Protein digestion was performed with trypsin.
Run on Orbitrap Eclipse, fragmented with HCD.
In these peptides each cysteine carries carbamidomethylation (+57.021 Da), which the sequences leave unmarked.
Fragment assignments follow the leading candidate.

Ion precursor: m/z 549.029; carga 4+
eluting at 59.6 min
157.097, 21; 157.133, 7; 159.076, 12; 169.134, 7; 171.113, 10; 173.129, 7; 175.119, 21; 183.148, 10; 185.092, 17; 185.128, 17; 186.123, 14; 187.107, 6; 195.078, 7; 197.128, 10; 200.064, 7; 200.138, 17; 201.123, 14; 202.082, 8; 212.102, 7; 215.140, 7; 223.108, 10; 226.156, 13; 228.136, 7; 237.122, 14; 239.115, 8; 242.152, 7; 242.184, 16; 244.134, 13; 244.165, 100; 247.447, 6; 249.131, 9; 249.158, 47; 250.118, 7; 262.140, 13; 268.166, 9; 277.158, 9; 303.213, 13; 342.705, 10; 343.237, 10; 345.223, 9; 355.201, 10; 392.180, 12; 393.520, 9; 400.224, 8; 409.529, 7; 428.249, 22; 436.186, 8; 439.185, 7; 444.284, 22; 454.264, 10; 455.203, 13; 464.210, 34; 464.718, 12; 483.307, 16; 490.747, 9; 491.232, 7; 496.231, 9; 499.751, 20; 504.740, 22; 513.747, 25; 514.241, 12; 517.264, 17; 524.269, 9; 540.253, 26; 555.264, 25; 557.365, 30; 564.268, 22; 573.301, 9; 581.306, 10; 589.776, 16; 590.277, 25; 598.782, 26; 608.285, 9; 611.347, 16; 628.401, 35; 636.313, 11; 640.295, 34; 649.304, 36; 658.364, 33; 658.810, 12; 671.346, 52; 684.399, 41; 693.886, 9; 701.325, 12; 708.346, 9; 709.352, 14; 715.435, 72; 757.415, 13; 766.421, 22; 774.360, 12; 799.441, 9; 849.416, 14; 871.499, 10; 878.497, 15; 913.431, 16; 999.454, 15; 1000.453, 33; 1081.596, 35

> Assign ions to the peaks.
244.165 y2 +PK, 343.237 y3 +V, 444.284 y4 +T, 557.365 y5 +L, 628.401 y6 +A, 715.435 y7 +S, 878.497 y8 +Y, 242.184 b2 +KL, 392.180 b7²⁺, 464.210 b9²⁺ +GS, 513.747 b10²⁺ +V, 564.268 b11²⁺ +T, 226.156 y2-H2O, 455.203 b9-H2O²⁺, 504.740 b10-H2O²⁺, 555.264 b11-H2O²⁺, 598.782 b12-H2O²⁺, 649.304 b13-H2O²⁺, 774.360 b15-H2O²⁺

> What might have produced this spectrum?
KLDDSHSGSVTSTYSALTVPK
Confidence: 0.99
Lower-ranked matches: none found